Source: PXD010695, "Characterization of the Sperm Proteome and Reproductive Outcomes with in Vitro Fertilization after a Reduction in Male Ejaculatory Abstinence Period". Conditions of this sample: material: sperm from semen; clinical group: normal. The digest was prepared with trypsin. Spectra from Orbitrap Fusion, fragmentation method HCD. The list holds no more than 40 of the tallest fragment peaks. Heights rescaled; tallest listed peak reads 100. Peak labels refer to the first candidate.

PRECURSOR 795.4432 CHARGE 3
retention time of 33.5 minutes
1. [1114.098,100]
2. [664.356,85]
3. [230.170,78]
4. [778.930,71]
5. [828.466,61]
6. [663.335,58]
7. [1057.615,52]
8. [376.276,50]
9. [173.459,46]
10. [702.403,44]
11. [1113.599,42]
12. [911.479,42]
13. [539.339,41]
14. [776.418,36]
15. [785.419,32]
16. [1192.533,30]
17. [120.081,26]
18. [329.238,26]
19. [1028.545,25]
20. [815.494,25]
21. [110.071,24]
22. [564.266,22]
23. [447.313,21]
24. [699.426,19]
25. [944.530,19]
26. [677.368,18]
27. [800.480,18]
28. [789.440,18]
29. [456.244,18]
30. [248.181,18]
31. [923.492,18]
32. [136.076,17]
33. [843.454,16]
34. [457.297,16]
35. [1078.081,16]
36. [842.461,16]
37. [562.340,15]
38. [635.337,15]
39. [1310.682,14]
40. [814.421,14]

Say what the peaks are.
376.276  y1
539.339  y2
702.403  y3
815.494  y4
944.530  y5
1057.615  y6
778.930  y10^2
843.454  y11^2
1028.545  y14^2
329.238  b1
457.297  b2
699.426  b4
828.466  b5
664.356  b9^2
785.419  b11^2
923.492  b13^2
635.337  y8-18^2
1310.682  b9-17
776.418  b11-18^2
789.440  precursor-18^3
136.076  imm. Y
230.170  whole tag

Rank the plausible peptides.
- (tmt)-VQLEELRDDLELYYK(tmt)	99%

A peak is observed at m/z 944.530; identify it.
Assignment for m/z 944.530: y5, i.e. the last 5 residues (ELYYK), charge 1+.

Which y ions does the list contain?
y1, y2, y3, y4, y5, y6, y10, y11 and y14.

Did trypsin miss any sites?
Yes, 1: after R7.